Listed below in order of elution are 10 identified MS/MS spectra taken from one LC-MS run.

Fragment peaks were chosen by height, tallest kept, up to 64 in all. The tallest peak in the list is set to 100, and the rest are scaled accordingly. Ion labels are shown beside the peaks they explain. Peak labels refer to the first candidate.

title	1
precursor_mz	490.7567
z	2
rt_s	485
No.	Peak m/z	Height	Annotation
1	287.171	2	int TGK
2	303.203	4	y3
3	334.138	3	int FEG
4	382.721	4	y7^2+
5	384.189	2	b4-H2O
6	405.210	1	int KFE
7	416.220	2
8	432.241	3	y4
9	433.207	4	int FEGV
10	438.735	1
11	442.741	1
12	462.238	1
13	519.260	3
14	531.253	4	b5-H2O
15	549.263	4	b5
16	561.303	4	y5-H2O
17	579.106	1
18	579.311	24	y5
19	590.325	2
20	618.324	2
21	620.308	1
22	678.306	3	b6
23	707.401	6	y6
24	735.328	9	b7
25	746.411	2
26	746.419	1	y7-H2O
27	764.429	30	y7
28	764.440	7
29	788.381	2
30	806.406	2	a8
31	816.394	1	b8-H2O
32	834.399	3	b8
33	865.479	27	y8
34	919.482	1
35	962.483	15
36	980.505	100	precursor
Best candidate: DTGKFEGVK [0.99]
PTMs: none | Theoretical neutral mass: 979.4975 Da | Matched intensity: 86% | Bond coverage: 8 of 8 | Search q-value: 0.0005 | Precursor neutral mass: 979.499 Da | Order taken from the database: none

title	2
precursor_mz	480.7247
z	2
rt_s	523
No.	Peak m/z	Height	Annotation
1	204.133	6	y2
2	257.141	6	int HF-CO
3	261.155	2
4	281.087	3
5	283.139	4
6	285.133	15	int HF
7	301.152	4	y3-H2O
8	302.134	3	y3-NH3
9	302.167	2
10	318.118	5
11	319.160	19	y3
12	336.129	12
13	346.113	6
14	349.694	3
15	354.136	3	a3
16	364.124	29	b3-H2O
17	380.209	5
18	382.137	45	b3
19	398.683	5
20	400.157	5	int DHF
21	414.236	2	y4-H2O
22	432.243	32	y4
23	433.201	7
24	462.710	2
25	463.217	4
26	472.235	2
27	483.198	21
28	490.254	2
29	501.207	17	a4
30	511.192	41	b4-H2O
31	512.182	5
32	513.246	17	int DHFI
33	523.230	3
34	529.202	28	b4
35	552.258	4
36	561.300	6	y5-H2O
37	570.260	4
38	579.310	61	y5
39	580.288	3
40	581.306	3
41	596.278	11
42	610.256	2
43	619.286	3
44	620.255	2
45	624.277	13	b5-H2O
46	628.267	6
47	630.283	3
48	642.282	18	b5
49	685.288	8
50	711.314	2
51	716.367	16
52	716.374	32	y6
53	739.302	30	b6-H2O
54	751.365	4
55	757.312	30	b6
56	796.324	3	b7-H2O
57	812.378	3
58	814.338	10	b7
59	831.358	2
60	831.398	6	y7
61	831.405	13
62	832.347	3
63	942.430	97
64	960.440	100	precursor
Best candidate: EDHFIDGK [0.99]
PTMs: none | Theoretical neutral mass: 959.4349 Da | Matched intensity: 67% | Bond coverage: 7 of 7 | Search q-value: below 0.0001 | Precursor neutral mass: 959.435 Da | Order taken from the database: none

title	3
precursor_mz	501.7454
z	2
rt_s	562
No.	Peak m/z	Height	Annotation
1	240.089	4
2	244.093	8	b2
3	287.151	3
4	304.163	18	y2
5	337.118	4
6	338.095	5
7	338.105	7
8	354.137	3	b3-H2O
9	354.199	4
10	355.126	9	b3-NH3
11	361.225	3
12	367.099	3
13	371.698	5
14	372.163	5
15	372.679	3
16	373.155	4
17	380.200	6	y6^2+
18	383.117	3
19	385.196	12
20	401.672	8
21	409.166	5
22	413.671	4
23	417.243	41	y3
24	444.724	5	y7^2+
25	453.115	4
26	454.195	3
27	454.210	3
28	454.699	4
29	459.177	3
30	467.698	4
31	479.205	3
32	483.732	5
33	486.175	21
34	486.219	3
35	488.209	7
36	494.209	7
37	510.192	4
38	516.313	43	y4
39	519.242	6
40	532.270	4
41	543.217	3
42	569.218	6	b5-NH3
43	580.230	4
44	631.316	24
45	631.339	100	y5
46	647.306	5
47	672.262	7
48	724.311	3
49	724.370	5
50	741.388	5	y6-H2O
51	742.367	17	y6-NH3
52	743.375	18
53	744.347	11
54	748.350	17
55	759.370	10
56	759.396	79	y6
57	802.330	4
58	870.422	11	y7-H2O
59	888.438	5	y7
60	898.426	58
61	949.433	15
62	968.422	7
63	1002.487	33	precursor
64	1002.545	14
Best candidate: NEQDVLER [0.99]
PTMs: none | Theoretical neutral mass: 1001.4778 Da | Matched intensity: 51% | Bond coverage: 6 of 7 | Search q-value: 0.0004 | Precursor neutral mass: 1001.476 Da | Order taken from the database: E7-R8

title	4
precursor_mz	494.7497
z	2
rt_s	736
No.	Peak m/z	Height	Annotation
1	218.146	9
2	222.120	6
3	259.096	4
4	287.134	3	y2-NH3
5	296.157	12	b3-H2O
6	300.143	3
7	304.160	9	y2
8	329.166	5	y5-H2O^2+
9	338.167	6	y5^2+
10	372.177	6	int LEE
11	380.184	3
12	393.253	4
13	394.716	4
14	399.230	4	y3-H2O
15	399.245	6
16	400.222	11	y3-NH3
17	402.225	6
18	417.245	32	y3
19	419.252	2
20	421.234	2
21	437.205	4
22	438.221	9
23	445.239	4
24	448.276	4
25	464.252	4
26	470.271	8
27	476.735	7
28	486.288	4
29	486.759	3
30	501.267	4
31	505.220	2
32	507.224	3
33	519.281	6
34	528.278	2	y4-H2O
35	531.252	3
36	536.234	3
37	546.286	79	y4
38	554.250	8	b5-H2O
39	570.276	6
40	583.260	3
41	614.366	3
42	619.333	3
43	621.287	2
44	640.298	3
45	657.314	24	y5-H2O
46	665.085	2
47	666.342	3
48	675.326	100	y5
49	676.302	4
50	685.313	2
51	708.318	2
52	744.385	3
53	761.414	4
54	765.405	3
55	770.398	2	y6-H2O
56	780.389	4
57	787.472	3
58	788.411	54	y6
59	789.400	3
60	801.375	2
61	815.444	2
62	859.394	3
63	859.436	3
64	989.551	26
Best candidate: EALEELER [0.99]
PTMs: none | Theoretical neutral mass: 987.4873 Da | Matched intensity: 63% | Bond coverage: 5 of 7 | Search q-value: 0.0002 | Precursor neutral mass: 987.485 Da | Order taken from the database: E1-A2, E7-R8

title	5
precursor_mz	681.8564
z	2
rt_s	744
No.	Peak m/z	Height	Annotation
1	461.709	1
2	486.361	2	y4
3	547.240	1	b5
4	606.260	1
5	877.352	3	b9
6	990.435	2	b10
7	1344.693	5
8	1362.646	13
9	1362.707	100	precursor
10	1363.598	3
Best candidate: KSDSETGGDILLK [0.90]
PTMs: none | Theoretical neutral mass: 1361.7038 Da | Matched intensity: 82% | Bond coverage: 3 of 12 | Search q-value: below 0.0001 | Precursor neutral mass: 1361.698 Da | Order taken from the database: K1-E5, T6-D9, L11-K13

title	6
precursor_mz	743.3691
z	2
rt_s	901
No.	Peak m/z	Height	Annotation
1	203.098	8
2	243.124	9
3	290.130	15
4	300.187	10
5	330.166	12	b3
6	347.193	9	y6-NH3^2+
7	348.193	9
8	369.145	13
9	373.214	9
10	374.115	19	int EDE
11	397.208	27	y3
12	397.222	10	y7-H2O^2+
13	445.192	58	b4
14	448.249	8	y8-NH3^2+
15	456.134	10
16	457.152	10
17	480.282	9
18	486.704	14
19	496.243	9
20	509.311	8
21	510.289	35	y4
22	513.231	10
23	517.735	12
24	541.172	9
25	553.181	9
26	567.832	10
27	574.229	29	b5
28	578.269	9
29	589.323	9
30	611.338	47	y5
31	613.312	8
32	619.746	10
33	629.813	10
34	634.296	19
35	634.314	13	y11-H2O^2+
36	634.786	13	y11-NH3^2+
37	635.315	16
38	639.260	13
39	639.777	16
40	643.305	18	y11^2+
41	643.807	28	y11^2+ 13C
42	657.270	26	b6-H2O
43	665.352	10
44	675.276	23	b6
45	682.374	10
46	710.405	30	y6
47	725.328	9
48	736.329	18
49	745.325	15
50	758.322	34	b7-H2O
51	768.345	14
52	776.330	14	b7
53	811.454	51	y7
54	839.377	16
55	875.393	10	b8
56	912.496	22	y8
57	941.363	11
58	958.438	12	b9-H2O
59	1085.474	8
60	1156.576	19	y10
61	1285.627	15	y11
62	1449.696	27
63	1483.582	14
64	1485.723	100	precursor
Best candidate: SLEDETTVTLYSK [0.99]
PTMs: none | Theoretical neutral mass: 1484.7246 Da | Matched intensity: 61% | Bond coverage: 9 of 12 | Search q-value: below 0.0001 | Precursor neutral mass: 1484.724 Da | Order taken from the database: S1-L2, Y11-K13

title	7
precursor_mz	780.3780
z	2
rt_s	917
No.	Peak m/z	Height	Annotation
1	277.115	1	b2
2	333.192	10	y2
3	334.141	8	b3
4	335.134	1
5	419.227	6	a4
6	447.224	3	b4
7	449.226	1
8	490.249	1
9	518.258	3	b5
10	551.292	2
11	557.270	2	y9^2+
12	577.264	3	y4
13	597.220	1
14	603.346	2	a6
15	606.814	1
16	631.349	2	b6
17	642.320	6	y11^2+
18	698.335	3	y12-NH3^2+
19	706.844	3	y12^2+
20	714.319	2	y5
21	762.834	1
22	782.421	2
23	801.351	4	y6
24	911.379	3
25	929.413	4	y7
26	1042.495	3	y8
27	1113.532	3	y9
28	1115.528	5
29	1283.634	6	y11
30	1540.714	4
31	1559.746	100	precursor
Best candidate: FEGIAIQSHEDWK [0.99]
PTMs: none | Theoretical neutral mass: 1558.7416 Da | Matched intensity: 89% | Bond coverage: 10 of 12 | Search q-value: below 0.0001 | Precursor neutral mass: 1558.741 Da | Order taken from the database: E10-D11, W12-K13

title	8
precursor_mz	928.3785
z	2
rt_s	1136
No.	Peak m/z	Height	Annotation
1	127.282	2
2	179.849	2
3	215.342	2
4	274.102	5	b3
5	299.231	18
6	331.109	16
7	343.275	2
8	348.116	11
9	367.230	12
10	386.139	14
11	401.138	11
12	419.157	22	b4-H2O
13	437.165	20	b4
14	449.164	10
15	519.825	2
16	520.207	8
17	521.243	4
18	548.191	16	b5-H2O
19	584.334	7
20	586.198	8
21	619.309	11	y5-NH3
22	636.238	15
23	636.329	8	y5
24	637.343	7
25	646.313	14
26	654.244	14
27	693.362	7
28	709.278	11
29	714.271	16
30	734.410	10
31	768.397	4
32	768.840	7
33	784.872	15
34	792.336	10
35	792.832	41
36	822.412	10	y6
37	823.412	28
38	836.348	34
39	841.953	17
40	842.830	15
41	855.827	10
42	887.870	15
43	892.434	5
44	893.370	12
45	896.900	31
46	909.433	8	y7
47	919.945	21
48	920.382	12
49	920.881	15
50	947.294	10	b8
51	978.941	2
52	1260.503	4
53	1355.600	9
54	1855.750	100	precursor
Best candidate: ADSYESM(ox)M(ox)SWFDNLK [0.90]
PTMs: oxidation on M7 and oxidation on M8 | Theoretical neutral mass: 1854.7441 Da | Matched intensity: 28% | Bond coverage: 5 of 14 | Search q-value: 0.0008 | Precursor neutral mass: 1854.742 Da | Order taken from the database: A1-S3, E5-M8, F11-K15

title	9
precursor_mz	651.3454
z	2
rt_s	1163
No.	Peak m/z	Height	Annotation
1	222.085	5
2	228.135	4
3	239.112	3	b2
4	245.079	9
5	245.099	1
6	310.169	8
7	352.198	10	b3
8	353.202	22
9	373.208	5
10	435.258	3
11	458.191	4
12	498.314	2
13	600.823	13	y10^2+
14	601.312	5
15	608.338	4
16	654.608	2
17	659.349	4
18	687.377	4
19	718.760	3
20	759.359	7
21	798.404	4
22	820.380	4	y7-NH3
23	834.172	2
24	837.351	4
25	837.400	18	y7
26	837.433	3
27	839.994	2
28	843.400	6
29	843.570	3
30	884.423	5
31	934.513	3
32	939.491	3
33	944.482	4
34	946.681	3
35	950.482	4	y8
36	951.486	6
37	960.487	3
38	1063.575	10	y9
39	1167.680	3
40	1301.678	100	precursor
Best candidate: THLLDATDIFR [0.90]
PTMs: none | Theoretical neutral mass: 1300.6776 Da | Matched intensity: 53% | Bond coverage: 4 of 10 | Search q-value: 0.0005 | Precursor neutral mass: 1300.676 Da | Order taken from the database: D5-R11

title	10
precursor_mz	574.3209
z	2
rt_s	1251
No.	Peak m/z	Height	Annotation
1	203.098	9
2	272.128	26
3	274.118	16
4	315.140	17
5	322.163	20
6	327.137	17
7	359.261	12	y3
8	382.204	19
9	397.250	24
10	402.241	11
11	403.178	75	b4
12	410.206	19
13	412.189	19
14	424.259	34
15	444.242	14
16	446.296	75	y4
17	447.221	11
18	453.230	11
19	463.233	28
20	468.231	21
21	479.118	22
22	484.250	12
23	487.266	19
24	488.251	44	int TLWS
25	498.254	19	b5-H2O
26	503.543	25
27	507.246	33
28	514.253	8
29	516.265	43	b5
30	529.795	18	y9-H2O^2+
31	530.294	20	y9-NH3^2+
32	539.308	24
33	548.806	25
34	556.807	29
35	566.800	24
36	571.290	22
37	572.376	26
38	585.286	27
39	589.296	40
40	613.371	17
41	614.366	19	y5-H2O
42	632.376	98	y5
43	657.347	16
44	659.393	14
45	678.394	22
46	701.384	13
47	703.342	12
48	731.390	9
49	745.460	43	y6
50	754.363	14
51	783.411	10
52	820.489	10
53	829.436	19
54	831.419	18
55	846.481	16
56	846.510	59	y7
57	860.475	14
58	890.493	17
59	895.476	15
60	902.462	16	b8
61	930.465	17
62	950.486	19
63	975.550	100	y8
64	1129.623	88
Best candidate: ATETLWSLVK [0.99]
PTMs: none | Theoretical neutral mass: 1146.6285 Da | Matched intensity: 39% | Bond coverage: 7 of 9 | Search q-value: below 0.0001 | Precursor neutral mass: 1146.627 Da | Order taken from the database: A1-T2, V9-K10

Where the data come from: The sample was prepared from Saccharomyces cerevisiae. Digest: trypsin.